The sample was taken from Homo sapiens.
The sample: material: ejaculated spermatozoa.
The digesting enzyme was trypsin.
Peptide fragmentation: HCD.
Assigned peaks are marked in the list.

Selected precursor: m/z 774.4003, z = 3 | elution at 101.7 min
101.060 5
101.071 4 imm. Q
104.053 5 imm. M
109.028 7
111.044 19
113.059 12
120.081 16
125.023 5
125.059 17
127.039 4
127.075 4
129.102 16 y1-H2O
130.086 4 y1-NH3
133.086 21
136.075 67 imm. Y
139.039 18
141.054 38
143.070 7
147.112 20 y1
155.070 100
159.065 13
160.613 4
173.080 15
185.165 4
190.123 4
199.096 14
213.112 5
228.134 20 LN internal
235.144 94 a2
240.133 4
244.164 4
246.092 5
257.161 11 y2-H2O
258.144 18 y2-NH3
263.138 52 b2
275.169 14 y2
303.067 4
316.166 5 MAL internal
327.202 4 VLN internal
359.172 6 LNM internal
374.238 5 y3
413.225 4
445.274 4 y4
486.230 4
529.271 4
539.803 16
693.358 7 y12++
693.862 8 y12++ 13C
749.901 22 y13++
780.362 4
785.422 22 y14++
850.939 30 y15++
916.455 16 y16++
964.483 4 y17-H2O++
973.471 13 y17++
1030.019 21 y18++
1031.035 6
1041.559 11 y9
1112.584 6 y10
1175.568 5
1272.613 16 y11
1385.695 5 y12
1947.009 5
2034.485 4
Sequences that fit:
1. YVLNMMALLC[+57.0215]APVRDEAVQK (prob. 99%)
Modifications: carbamidomethylation on C10; Monoisotopic mass: 2320.1742 Da; Share of listed intensity explained: 57%; Cleavages seen: 14 of 19; Order not shown by the fragments: Y1-V2, P12-E16